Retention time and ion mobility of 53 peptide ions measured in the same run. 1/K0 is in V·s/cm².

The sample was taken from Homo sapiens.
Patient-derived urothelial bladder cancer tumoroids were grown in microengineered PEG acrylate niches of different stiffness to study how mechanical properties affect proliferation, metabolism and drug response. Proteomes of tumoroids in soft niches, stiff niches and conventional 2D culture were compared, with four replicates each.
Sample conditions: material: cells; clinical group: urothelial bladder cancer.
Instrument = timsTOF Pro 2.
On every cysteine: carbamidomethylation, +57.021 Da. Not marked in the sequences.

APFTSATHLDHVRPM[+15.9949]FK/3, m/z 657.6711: 19.1 min, 1/K0 0.881
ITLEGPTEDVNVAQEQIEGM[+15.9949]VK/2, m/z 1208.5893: 32.6 min, 1/K0 1.220
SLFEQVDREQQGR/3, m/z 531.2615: 18.8 min, 1/K0 0.776
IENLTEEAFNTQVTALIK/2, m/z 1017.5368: 39.1 min, 1/K0 1.181
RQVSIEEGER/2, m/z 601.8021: 8.1 min, 1/K0 0.859
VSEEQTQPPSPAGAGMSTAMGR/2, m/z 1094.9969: 19.7 min, 1/K0 1.188
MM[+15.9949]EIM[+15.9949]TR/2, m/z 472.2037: 9.4 min, 1/K0 0.790
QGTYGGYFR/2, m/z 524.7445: 18.4 min, 1/K0 0.827
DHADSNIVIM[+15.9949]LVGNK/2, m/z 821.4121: 30.5 min, 1/K0 1.013
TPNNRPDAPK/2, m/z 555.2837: 4.7 min, 1/K0 0.821
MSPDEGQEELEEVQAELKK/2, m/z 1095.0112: 31.8 min, 1/K0 1.167
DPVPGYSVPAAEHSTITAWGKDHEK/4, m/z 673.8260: 23.2 min, 1/K0 0.927
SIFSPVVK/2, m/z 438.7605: 25.4 min, 1/K0 0.763
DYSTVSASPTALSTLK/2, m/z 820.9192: 27.5 min, 1/K0 1.031
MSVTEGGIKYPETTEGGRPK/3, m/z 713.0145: 15.9 min, 1/K0 0.938
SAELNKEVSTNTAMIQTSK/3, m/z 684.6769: 17.7 min, 1/K0 0.922
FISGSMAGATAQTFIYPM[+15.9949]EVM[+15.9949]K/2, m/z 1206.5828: 33.9 min, 1/K0 1.238
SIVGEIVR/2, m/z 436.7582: 23.9 min, 1/K0 0.761
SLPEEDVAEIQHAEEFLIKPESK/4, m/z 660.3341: 36.6 min, 1/K0 0.869
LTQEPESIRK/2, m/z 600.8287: 8.1 min, 1/K0 0.880
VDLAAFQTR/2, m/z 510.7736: 24.7 min, 1/K0 0.819
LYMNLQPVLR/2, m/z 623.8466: 33.4 min, 1/K0 0.901
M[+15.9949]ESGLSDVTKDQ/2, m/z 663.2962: 12.6 min, 1/K0 0.891
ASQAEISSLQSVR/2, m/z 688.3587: 19.1 min, 1/K0 0.940
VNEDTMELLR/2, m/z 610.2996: 24.1 min, 1/K0 0.879
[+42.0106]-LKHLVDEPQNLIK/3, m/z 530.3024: 24.8 min, 1/K0 0.809
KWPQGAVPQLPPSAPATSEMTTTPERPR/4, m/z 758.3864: 26.6 min, 1/K0 1.010
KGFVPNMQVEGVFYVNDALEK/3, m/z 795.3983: 36.3 min, 1/K0 0.873
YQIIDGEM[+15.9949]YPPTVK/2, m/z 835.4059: 25.1 min, 1/K0 1.036
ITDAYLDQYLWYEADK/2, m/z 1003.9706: 38.2 min, 1/K0 1.135
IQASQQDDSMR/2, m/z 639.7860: 8.0 min, 1/K0 0.889
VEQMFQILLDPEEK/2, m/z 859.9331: 40.9 min, 1/K0 1.053
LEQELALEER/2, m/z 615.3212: 16.3 min, 1/K0 0.892
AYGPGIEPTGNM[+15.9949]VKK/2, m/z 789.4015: 12.4 min, 1/K0 1.027
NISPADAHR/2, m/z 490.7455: 6.7 min, 1/K0 0.786
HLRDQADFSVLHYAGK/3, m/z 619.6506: 21.1 min, 1/K0 0.893
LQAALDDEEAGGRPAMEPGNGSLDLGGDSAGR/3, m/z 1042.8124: 26.2 min, 1/K0 1.034
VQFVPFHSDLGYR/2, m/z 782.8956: 28.8 min, 1/K0 1.020
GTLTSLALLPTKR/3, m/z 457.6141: 29.7 min, 1/K0 0.781
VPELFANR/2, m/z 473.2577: 23.8 min, 1/K0 0.793
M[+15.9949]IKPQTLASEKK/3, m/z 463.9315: 8.2 min, 1/K0 0.756
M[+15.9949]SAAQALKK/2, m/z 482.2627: 5.2 min, 1/K0 0.810
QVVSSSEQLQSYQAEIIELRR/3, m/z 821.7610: 31.2 min, 1/K0 0.993
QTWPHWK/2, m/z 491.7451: 18.3 min, 1/K0 0.792
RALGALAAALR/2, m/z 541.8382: 23.5 min, 1/K0 0.862
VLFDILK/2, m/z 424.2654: 34.5 min, 1/K0 0.755
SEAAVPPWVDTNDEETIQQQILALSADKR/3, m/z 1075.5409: 40.3 min, 1/K0 1.049
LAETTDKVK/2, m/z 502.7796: 5.7 min, 1/K0 0.805
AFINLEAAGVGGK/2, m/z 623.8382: 29.4 min, 1/K0 0.914
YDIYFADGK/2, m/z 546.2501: 30.1 min, 1/K0 0.862
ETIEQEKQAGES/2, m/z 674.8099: 7.3 min, 1/K0 0.903
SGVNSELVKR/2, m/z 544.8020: 9.4 min, 1/K0 0.843
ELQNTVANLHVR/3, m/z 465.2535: 18.9 min, 1/K0 0.767